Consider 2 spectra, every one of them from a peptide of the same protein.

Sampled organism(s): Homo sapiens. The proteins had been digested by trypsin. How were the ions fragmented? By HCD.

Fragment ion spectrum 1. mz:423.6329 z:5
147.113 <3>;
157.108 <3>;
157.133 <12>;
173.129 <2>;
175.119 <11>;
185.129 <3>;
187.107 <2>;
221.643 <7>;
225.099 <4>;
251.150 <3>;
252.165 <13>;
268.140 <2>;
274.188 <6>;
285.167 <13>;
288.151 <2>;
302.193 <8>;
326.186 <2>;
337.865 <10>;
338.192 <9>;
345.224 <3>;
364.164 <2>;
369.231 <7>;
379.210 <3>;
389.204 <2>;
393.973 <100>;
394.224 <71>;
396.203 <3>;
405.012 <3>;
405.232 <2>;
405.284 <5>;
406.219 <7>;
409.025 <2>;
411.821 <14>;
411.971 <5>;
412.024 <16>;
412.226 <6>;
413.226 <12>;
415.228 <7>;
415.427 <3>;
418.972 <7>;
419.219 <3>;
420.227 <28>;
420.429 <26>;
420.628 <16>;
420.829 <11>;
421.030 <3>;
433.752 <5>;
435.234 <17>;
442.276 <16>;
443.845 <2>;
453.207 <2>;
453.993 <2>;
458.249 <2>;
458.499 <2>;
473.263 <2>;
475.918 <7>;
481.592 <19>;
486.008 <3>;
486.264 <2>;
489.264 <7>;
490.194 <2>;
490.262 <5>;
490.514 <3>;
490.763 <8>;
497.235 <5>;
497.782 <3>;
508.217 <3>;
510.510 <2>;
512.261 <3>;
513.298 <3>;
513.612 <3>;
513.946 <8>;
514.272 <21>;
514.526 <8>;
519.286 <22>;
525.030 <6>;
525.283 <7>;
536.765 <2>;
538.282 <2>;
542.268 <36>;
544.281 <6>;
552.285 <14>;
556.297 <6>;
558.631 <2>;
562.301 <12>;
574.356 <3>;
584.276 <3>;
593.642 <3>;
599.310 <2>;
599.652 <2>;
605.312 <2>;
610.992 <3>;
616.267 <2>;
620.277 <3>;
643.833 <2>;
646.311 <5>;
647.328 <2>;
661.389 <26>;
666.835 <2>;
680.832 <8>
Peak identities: 157.108 y1-H2O, 175.119 y1, 221.643 y4(2+), 252.165 y6(3+), 268.140 b2-NH3, 274.188 y2, 285.167 b2, 337.865 y8(3+), 345.224 y3, 369.231 y6-NH3(2+), 396.203 b3-NH3, 413.226 b3, 420.227 precursor-NH3(5+), 420.429 precursor-NH3(5+) 13C, 420.628 precursor-NH3(5+) 13C2, 420.829 precursor-NH3(5+) 13C3, 433.752 y7-NH3(2+), 435.234 y10(3+), 442.276 y4, 497.782 y8-NH3(2+), 514.272 a4, 542.268 b4, 552.285 b8(2+), 562.301 y9-NH3(2+), 643.833 y10-NH3(2+), 680.832 b10(2+)
Peptide call: RQQELRYEQERRPAVR [99%]

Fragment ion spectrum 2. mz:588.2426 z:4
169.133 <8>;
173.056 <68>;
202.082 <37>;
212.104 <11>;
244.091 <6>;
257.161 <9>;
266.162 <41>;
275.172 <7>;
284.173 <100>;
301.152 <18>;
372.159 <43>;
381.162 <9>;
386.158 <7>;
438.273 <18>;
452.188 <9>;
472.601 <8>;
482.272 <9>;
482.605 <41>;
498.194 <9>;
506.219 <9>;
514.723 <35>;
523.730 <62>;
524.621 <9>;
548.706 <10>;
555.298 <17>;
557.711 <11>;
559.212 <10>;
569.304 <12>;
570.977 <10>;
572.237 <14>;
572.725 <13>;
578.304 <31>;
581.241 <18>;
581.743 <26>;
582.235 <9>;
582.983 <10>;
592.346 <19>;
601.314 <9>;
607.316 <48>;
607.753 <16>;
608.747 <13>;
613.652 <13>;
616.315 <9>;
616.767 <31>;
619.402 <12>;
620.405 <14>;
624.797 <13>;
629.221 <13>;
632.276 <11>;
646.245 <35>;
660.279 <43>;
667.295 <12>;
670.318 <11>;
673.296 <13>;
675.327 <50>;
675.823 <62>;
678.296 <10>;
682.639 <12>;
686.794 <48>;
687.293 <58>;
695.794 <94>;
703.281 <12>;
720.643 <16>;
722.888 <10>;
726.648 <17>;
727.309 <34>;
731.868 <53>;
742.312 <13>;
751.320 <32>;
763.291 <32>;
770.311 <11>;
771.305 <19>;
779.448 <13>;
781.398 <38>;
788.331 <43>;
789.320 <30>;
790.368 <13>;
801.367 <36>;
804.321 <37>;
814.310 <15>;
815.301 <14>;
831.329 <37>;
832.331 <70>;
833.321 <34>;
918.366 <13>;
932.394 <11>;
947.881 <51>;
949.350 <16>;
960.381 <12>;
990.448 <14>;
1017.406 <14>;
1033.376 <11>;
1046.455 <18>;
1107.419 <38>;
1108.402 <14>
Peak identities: 173.056 b1, 244.091 int(ADG), 266.162 y2-H2O, 284.173 y2, 514.723 y9-H2O(2+), 523.730 y9(2+), 555.298 y4, 559.212 b4, 572.237 y10-H2O(2+), 572.725 y10-NH3(2+), 581.241 y10(2+), 607.753 y11-H2O(2+), 616.767 y11(2+), 629.221 b5-NH3, 646.245 b5, 667.295 y12(2+), 670.318 y5, 686.794 y13-H2O(2+), 687.293 y13-NH3(2+), 695.794 y13(2+), 726.648 y19(3+), 751.320 y14-NH3(2+), 801.367 y6, 814.310 b6-H2O, 815.301 b6-NH3, 832.331 b6, 932.394 y7, 960.381 b7, 1017.406 b8, 1046.455 y9
Peptide call: [Carbamyl]-EDDRSWQGTADGGMMDRDHK [90%]

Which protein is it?
Scaffold attachment factor B1 (SAFB, Q15424).

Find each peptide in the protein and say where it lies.
RQQELRYEQERRPAVR (696-711), EDDRSWQGTADGGMMDRDHK (828-847).

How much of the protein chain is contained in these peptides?
The covered part amounts to 36 of 915 residues (4%).